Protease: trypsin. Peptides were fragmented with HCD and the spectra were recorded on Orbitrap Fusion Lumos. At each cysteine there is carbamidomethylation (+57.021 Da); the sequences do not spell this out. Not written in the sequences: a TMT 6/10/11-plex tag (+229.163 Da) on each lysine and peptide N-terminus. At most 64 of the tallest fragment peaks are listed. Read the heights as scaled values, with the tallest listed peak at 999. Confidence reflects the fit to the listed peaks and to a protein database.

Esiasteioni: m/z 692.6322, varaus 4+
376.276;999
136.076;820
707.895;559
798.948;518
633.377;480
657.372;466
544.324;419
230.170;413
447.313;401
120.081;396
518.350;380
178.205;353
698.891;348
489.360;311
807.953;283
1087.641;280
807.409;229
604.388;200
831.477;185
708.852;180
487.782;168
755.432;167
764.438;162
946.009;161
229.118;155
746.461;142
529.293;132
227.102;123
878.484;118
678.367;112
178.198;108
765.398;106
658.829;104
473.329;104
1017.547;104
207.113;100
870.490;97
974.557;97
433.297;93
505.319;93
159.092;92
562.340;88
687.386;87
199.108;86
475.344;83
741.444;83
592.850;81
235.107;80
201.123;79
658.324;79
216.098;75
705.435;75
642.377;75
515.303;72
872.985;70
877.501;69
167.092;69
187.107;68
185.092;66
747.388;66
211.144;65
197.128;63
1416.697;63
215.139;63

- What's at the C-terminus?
  Lysine [K].

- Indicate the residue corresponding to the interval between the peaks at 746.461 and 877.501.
  The peaks are 131.040 apart, matching methionine (M) with residue mass 131.040.

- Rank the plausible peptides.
    KEEEIPETISFEMLDAAK (confident)

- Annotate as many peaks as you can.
  imm. F	120.081
int. TI-H2O	197.128
int. PE-CO	199.108
int. IS	201.123
int. SF-CO	207.113
int. IP	211.144
int. TI	215.139
int. PE	227.102
int. LD	229.118
tag ion	230.170
int. SF	235.107
y1	376.276
y2	447.313
b4++	487.782
y3	518.350
b5++	544.324
b6++	592.850
y4	633.377
b7++	657.372
b8-H2O++	698.891
b8++	707.895
y5	746.461
b9-H2O++	755.432
b9++	764.438
b10-H2O++	798.948
b10++	807.953
y6	877.501
b12++	946.009
b4	974.557
b5	1087.641

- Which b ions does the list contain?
  b4, b5, b6, b7, b8, b9, b10 and b12.

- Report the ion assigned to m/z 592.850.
  The peak at m/z 592.850 is the ion b6++, which here means the first 6 residues (KEEEIP), charge 2+.

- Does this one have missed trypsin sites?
  1 found, after K1.

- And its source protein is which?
  Protein FAM162A (Fam162a, Q9D6U8), residues 80 to 97.